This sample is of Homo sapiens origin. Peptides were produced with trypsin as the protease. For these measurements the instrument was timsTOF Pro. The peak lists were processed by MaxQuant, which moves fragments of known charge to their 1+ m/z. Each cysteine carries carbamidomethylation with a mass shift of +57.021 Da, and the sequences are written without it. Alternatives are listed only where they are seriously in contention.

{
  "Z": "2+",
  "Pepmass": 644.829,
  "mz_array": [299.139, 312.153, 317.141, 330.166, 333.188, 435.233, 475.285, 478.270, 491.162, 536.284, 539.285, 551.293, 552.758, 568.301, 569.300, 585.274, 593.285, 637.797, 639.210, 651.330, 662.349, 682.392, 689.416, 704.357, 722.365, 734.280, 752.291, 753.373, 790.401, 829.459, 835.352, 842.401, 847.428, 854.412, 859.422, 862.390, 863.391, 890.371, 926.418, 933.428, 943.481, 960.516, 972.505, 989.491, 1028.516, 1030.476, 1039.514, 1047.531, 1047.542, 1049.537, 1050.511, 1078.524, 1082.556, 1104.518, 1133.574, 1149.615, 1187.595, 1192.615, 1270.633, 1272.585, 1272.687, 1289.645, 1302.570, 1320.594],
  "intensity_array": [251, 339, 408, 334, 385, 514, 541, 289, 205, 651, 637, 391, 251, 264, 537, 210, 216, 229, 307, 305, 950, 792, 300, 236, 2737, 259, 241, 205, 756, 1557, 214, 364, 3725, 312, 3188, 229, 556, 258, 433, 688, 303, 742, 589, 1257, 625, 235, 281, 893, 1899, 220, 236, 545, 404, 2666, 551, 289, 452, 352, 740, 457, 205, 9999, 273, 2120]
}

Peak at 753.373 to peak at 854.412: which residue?
The two peaks differ by 101.039; this matches threonine (T), residue mass 101.048.

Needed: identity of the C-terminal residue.
Arginine [R].

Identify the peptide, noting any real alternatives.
{"TSQIHWTPYR": "90%"}

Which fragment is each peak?
b(3)-H2O 299.139
b(3) 317.141
y(3) 435.233
y(4) 536.284
y(5)-H2O 704.357
y(5) 722.365
b(6) 753.373
y(6)-NH3 842.401
b(7) 854.412
y(6) 859.422
y(7) 972.505
y(8)-H2O 1082.556
y(9) 1187.595

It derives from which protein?
Vinexin (SORBS3, O60504), residues 609 to 618.

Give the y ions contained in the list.
y3, y4, y5, y6, y7 and y9.

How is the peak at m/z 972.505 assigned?
m/z 972.505 represents y(7), namely the last 7 residues (IHWTPYR), charge 1+.

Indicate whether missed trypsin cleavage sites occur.
The peptide contains none.